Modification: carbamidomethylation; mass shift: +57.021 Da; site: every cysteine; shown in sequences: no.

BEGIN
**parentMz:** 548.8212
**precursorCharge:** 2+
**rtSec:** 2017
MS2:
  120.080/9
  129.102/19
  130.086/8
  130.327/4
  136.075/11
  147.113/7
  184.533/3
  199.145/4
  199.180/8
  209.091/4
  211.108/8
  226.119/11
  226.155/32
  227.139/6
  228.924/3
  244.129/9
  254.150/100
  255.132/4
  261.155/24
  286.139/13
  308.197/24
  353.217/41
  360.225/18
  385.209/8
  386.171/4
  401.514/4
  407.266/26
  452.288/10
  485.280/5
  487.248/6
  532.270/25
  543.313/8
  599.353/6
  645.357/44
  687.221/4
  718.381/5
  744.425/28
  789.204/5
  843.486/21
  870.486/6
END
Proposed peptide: [Delta:H(2)C(2)]-LNVVIGDVNK (0.90)
Modified residues: an acetaldehyde adduct on the N-terminus
Calculated monoisotopic mass: 1095.6288 Da
Share of listed intensity explained: 70%
Bond coverage: 7 of 9
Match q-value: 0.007
Residues whose order the peaks leave open: L1-N2, G6-D7
Identified fragments: b2 = 254.150; y6 = 645.357; b3 = 353.217; a2 = 226.155; y7 = 744.425; y5 = 532.270; y2 = 261.155; y8 = 843.486; y1-H2O = 129.102; y3 = 360.225; int(IGD) = 286.139; b4 = 452.288; y2-NH3 = 244.129; y1-NH3 = 130.086; int(VIGD) = 385.209; y1 = 147.113; int(VV) = 199.145

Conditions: Enzymatic digestion was performed using trypsin. Mass spectrometer: Q Exactive HF. Fragmentation method: HCD.